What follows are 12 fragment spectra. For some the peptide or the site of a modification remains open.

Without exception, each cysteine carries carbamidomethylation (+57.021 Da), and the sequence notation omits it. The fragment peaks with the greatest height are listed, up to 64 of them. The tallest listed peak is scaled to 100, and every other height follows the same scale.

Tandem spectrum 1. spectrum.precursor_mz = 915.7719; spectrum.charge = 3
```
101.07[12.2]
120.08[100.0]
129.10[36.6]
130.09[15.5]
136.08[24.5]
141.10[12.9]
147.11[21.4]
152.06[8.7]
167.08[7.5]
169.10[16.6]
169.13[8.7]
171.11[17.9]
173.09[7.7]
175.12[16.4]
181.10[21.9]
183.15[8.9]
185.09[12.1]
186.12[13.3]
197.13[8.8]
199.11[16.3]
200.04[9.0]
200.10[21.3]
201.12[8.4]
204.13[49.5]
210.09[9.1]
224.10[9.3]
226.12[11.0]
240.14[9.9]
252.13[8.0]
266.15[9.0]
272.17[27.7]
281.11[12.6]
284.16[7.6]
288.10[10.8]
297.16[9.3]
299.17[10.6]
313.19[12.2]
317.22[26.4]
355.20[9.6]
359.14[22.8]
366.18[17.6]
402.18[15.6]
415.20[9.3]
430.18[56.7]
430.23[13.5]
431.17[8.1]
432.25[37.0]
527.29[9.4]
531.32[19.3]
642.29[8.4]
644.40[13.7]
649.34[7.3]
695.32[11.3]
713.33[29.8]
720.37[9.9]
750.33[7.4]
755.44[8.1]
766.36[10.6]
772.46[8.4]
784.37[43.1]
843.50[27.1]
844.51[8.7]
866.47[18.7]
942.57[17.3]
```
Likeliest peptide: AAS(ph)M(ox)APSVAPTFSTTDTAVAQIVDIGK
Confidence in the match: 45%
Other contenders: AASM(ox)APS(ph)VAPTFSTTDTAVAQIVDIGK (prob. 20%); AASM(ox)APSVAPTFSTTDT(ph)AVAQIVDIGK (prob. 10%); AASM(ox)APSVAPTFSTT(ph)DTAVAQIVDIGK (prob. 10%)
Positional isomers that this scan does not fully resolve.
Ion assignments for the leading candidate:
y1	147.11
y2	204.13
y3	317.22
y4	432.25
y5	531.32
y6	644.40
y7	772.46
y8	843.50
y9	942.57
y1-H2O	129.10
y1-NH3	130.09
y2-H2O	186.12
y7-NH3	755.44
b4-H3PO4	359.14
b5-H3PO4	430.18
b8-H3PO4	713.33
b9-H3PO4	784.37
AP-CO internal	141.10
PS-H2O internal	167.08
AP internal	169.10
VA internal	171.11
TA internal	173.09
PT-H2O internal	181.10
PS internal	185.09
PT internal	199.11
AQ internal	200.10
PSV-H2O internal	266.15
PSV internal	284.16
VAQ internal	299.17
AQI internal	313.19
APSV internal	355.20
Imm-Q	101.07
Imm-F	120.08
b5-H3PO4 isotope	431.17
y8 isotope	844.51

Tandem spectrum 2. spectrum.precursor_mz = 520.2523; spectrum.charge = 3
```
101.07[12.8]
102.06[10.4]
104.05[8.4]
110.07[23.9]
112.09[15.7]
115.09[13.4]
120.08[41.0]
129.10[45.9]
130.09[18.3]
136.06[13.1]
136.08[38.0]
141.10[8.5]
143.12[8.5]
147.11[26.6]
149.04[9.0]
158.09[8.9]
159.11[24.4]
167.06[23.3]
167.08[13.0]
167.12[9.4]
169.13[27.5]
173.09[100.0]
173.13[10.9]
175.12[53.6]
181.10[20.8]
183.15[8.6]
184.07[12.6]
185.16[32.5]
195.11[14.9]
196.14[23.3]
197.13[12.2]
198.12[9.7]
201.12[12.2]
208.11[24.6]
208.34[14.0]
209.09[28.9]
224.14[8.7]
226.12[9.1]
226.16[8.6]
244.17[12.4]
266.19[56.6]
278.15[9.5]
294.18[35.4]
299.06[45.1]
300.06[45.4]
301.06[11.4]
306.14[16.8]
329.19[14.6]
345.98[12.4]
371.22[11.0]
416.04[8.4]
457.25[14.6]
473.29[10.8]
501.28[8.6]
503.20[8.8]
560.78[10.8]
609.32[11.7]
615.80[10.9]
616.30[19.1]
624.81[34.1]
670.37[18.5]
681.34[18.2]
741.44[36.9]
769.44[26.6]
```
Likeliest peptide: no reliable match

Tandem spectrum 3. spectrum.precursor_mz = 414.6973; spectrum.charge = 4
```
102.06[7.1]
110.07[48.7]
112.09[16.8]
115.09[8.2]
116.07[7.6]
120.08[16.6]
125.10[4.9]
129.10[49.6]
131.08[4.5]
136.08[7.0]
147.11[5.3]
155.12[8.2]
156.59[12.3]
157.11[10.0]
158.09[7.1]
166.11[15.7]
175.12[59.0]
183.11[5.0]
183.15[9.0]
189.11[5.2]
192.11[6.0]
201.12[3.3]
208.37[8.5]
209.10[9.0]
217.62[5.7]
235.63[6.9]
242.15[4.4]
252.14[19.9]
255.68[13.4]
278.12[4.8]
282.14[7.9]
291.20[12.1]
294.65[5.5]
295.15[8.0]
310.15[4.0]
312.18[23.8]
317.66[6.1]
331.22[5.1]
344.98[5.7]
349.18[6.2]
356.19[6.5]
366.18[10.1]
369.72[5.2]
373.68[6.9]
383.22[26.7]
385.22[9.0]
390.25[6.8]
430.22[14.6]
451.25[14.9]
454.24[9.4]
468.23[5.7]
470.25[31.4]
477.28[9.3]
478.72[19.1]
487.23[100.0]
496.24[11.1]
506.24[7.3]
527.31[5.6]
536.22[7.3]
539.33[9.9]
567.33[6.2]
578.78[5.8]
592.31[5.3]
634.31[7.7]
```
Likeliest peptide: unidentified

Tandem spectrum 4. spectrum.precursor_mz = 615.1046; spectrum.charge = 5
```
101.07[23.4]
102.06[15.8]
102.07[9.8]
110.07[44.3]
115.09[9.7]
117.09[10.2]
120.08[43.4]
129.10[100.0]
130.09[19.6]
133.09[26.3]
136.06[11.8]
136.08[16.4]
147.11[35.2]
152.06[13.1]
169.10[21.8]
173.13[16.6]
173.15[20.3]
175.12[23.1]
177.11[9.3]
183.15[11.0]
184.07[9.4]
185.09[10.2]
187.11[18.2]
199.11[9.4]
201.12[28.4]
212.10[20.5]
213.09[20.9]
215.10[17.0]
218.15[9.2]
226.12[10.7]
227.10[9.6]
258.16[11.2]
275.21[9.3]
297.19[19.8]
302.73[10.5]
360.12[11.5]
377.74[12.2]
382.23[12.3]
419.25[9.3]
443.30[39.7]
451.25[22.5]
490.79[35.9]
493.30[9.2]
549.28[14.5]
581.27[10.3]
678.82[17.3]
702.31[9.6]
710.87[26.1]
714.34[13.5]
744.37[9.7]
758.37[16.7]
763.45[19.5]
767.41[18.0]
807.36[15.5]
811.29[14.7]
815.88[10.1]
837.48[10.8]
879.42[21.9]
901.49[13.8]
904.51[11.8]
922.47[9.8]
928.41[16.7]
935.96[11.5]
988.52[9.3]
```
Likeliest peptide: no reliable match

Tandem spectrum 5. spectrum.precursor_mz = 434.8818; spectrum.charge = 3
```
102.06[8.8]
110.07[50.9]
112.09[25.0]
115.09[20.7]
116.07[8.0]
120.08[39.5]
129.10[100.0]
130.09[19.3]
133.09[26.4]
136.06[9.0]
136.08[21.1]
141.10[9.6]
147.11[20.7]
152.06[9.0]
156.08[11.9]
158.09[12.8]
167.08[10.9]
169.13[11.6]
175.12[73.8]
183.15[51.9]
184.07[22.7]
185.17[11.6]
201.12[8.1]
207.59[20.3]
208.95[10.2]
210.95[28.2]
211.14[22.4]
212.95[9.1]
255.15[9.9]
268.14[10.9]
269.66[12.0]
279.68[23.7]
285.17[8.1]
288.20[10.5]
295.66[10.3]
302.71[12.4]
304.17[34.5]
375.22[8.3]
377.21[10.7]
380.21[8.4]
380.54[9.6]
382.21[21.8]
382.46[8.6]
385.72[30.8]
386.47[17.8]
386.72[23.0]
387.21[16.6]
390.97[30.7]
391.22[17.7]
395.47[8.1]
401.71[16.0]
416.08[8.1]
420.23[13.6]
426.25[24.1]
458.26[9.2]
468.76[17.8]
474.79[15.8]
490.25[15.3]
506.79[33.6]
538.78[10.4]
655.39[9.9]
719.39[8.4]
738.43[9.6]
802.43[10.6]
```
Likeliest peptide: no peptide assigned

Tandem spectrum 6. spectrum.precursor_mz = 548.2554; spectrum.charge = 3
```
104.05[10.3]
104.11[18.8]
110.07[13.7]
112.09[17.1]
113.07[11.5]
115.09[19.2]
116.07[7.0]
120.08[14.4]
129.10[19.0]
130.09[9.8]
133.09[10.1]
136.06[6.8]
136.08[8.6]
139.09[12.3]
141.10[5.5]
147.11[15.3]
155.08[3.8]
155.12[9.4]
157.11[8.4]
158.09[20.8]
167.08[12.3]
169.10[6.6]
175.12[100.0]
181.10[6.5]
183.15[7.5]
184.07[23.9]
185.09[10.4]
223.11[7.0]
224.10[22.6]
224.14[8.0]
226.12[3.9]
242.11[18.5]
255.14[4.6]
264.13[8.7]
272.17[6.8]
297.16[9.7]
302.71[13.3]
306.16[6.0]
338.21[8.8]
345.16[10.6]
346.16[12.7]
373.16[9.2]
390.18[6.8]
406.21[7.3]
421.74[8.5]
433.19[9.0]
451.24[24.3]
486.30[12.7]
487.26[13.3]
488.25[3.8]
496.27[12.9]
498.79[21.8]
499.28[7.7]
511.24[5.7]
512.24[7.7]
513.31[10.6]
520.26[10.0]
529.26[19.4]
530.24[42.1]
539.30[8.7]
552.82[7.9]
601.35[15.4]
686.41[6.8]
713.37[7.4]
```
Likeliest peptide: none found

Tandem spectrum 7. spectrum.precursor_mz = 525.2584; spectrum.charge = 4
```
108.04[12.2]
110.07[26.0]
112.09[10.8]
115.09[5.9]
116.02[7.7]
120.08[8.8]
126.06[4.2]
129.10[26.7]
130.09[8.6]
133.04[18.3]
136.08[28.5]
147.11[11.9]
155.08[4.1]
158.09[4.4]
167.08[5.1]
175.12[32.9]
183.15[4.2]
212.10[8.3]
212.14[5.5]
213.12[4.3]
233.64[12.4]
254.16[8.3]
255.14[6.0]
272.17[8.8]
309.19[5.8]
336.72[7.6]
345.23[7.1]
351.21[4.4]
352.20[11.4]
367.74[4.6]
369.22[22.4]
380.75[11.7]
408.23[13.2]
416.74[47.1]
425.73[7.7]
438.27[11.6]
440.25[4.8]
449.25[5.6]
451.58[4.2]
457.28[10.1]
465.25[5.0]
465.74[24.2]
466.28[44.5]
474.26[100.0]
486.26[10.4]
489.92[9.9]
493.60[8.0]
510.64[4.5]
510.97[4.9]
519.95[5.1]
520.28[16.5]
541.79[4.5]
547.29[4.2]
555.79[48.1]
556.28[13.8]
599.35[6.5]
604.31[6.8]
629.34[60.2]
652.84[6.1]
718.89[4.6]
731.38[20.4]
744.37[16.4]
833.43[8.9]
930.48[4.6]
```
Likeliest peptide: no reliable match

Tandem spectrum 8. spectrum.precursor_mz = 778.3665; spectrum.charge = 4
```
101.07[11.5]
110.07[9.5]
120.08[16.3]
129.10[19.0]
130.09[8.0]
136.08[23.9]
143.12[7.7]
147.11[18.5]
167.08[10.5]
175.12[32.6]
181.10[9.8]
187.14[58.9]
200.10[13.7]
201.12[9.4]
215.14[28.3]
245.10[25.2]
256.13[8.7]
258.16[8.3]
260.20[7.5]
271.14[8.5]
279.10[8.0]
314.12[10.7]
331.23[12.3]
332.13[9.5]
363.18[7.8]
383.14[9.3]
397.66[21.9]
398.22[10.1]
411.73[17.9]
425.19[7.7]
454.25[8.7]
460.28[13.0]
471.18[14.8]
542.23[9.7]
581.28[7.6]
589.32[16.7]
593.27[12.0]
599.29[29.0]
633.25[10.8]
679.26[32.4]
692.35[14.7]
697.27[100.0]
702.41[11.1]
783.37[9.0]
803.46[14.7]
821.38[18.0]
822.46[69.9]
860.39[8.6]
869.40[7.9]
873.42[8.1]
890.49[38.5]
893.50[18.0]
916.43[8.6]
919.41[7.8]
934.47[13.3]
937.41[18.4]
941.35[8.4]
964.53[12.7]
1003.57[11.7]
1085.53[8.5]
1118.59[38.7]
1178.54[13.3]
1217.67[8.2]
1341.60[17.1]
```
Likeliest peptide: no peptide assigned

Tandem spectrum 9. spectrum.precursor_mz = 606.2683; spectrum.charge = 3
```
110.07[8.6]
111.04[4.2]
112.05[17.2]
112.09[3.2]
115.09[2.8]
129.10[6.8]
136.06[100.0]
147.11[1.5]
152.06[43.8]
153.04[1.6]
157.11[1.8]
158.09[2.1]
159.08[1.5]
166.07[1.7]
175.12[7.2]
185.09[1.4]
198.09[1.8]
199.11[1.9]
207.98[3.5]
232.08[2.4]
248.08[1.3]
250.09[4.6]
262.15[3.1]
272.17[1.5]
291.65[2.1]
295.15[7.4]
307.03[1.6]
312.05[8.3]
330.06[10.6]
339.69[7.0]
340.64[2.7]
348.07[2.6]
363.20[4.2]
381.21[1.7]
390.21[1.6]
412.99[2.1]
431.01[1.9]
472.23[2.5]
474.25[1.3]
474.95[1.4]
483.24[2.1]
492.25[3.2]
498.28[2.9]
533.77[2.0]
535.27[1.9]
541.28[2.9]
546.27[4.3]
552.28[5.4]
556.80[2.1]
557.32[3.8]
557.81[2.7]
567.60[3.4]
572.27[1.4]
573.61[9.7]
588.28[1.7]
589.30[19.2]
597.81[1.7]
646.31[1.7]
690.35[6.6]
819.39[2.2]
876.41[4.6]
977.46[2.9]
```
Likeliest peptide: S(ph)GSRKPM(ox)TGETPETSR
Confidence in the match: 60%
Other contenders: SGS(ph)RKPM(ox)TGETPETSR (prob. 35%)
Positional isomers that this scan does not fully resolve.
Ion assignments for the leading candidate:
y1	175.12
y2	262.15
y3	363.20
y4	492.25
y5	589.30
y5^2	295.15
y6	690.35
y7	819.39
y8	876.41
y9	977.46
y1-H2O	157.11
y1-NH3	158.09
y5-NH3	572.27
b5-H3PO4	498.28
parent-H3PO4^3	573.61
KPM(ox)T internal	474.25
Imm-R-NH3	112.09

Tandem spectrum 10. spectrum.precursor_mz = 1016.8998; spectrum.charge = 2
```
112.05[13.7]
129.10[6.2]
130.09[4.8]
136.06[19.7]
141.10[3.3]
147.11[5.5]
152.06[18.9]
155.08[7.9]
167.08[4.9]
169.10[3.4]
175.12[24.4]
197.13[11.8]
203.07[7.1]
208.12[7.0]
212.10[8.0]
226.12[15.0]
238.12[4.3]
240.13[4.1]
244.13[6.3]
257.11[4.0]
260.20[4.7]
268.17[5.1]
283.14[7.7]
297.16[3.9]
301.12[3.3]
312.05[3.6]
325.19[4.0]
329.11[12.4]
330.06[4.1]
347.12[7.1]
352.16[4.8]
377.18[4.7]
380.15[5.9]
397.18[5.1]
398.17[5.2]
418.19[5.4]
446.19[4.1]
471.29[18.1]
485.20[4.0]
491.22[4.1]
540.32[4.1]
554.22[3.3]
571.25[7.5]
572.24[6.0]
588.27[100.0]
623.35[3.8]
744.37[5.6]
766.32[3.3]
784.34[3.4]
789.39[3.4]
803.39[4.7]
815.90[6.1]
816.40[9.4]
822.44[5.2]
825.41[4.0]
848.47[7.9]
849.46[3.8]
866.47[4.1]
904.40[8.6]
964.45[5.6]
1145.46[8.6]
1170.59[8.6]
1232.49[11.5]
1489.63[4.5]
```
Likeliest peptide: SDSGVGSLSGS(ph)DCGVPNSDR
Confidence in the match: 75%
Other contenders: SDSGVGSLS(ph)GSDCGVPNSDR (prob. 20%)
Positional isomers that this scan does not fully resolve.
Ion assignments for the leading candidate:
y1	175.12
y3	377.18
y4	491.22
y5	588.27
y7	744.37
y8	904.40
b2	203.07
b4	347.12
b5	446.19
y5-NH3	571.25
y11-H3PO4	1145.46
y12-H3PO4	1232.49
y15-H3PO4	1489.63
b4-H2O	329.11
b6-H2O	485.20
b7-H2O	572.24
a5	418.19
VP internal	197.13
PN internal	212.10
SGV-H2O internal	226.12
SGV internal	244.13

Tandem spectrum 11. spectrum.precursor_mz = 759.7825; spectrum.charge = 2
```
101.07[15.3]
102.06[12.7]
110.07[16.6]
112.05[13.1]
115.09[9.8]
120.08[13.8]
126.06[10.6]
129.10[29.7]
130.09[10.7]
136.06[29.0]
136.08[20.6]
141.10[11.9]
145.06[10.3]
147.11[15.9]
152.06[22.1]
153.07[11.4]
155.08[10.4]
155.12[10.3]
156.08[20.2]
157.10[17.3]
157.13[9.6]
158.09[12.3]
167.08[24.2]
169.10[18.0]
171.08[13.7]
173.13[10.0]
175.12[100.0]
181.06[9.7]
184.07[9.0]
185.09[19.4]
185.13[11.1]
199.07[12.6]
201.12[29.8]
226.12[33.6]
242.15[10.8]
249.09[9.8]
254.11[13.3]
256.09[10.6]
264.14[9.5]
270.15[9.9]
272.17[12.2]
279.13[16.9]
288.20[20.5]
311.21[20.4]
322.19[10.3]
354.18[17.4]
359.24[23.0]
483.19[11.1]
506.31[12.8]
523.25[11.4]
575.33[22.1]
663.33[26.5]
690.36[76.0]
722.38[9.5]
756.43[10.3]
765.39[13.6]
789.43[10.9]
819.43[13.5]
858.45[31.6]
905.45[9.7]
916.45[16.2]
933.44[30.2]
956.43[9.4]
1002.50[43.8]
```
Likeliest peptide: ESTM(ox)S(ph)VDS(ph)FAIR
Confidence in the match: 75%
Other contenders: EST(ph)M(ox)SVDS(ph)FAIR (prob. 15%); ES(ph)TM(ox)SVDS(ph)FAIR (prob. 10%)
Positional isomers that this scan does not fully resolve.
Ion assignments for the leading candidate:
y1	175.12
y2	288.20
y3	359.24
y4	506.31
y1-NH3	158.09
y5-H3PO4	575.33
y6-H3PO4	690.36
y7-H3PO4	789.43
y8-H3PO4	956.43
b2-H2O	199.07
a1	102.06
Imm-F	120.08

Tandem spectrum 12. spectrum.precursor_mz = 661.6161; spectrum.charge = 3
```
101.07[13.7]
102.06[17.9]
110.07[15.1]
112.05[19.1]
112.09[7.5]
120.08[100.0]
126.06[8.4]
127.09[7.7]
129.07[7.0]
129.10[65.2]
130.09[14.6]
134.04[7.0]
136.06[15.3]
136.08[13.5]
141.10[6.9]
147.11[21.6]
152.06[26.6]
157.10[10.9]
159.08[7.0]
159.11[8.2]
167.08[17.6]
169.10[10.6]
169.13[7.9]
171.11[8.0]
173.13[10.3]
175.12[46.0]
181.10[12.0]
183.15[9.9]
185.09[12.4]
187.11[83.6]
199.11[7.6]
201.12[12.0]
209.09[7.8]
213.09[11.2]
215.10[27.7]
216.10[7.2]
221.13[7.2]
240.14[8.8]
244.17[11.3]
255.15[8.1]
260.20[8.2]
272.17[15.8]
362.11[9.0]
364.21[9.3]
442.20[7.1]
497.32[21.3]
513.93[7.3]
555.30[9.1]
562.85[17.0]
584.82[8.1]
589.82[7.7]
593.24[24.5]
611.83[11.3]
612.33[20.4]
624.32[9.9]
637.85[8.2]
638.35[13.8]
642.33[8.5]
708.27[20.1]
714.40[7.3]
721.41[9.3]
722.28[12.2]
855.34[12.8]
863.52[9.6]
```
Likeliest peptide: unidentified

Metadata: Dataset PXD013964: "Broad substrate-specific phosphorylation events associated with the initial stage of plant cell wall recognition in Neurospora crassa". Sample from Neurospora crassa. The peptides were measured on Q Exactive.